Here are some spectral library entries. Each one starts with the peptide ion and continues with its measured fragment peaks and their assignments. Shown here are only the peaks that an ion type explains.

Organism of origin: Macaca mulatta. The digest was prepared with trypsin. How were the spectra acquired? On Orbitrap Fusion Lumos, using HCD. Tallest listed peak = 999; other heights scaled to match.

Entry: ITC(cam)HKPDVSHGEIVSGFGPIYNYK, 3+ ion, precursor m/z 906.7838
187.1440 [121] "a2" | 250.1194 [95] "int(YN-CO)" | 266.1613 [227] "int(HK)" | 270.1025 [100] "int(C(cam)H-CO)" | 278.1136 [94] "int(YN)" |
298.0969 [185] "int(C(cam)H)" | 310.1766 [300] "y2" | 357.1602 [161] "b3-H2O" | 407.1934 [112] "y3-NH3" | 424.2193 [345] "y3" |
426.1937 [117] "int(C(cam)HK)" | 484.2361 [200] "a4" | 512.2313 [234] "b4" | 570.2576 [132] "y4-NH3" | 587.2839 [467] "y4" |
616.7984 [204] "b11²⁺" | 640.3250 [478] "b5" | 672.3198 [127] "b12-H2O²⁺" | 681.3185 [999] "b12²⁺" | 737.8604 [510] "b13²⁺" |
787.3919 [196] "b14²⁺" | 797.4204 [238] "y6" | 830.9040 [80] "b15²⁺" | 852.4015 [131] "b7" | 854.4383 [459] "y7" |
859.4211 [134] "b16²⁺" | 859.9239 [161] "b16²⁺+i" | 933.4543 [174] "b8-H2O" | 934.4619 [177] "b8-H2O+i" | 951.4711 [113] "b8" |
961.4661 [294] "b18²⁺" | 1001.5092 [174] "y8" | 1038.5065 [123] "b9" | 1040.0103 [226] "y19²⁺" | 1058.5304 [444] "y9" |
1066.5374 [158] "b20²⁺" | 1145.5632 [965] "y10" | 1244.6298 [590] "y11" | 1357.7134 [168] "y12" | 1358.7174 [185] "y12+i" |
1543.7837 [181] "y14"
Confidence: 99%

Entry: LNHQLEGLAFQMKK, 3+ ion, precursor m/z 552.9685
147.1124 [268] "y1" | 228.1346 [100] "b2" | 260.1429 [153] "int(MK)" | 275.2077 [130] "y2" | 276.1335 [90] "int(FQ)" |
341.1928 [202] "y5²⁺" | 365.1922 [141] "b3" | 376.7120 [246] "y6²⁺" | 396.7046 [119] "b7²⁺" | 406.2495 [203] "y3" |
433.2513 [118] "y7²⁺" | 461.7647 [105] "y8²⁺" | 476.2263 [95] "b4-NH3" | 493.2525 [272] "b4" | 517.2821 [172] "y4-NH3" |
534.3103 [212] "y4" | 547.2919 [108] "precursor-NH3³⁺" | 606.3314 [144] "b5" | 681.3771 [784] "y5" | 715.3834 [240] "y12²⁺" |
715.8865 [246] "y12²⁺+i" | 735.3839 [91] "b6" | 752.4133 [999] "y6" | 772.4106 [113] "y13²⁺" | 775.3815 [229] "b7-NH3" |
792.4013 [758] "b7" | 905.4836 [228] "b8" | 922.5175 [367] "y8" | 976.5128 [157] "b9"
Confidence: 99%